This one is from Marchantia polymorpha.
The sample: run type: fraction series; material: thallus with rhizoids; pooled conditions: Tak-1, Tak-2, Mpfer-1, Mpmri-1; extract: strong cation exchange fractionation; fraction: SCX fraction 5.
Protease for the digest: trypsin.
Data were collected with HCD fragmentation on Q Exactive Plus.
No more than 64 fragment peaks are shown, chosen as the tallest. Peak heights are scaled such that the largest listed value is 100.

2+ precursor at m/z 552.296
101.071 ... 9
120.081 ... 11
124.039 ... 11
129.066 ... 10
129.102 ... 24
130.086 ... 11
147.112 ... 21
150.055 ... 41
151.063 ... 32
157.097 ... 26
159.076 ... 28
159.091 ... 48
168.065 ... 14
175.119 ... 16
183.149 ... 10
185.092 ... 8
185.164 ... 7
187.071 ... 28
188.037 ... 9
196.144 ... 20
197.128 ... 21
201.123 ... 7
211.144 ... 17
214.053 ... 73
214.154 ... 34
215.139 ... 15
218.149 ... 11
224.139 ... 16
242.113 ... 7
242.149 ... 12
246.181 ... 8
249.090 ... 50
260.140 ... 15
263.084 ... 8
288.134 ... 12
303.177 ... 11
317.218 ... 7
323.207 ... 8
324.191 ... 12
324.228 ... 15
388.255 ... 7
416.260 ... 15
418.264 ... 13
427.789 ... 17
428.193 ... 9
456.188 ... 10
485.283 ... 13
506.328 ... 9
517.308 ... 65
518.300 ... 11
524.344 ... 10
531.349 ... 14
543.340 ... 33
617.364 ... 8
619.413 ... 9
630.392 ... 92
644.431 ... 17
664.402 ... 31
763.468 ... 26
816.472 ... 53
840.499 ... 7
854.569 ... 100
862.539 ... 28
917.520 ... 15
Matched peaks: 175.119 = y1 | 303.177 = y2 | 416.260 = y3 | 517.308 = y4 | 630.392 = y5 | 816.472 = y6 | 917.520 = y7 | 187.071 = b2 | 456.188 = b4-18 | 159.076 = a2 | 101.071 = Q immonium | 159.091 = W immonium
Matches:
#1 DATWLTLQR (confidence 0.99)
PTMs: none | Formula: C49H78N14O15 | Matched intensity: 29% | Taxon: Marchantia polymorpha | Precursor neutral mass: 1102.577 Da | Residues whose order the peaks leave open: D1-A2
Apparently also in the isolation window: QIVVIYAAVK [z=2] - 147.112 = y1 | 242.149 = b2 | 246.181 = y2 | 317.218 = y3 | 388.255 = y4 | 664.402 = y6 | 763.468 = y7 | 862.539 = y8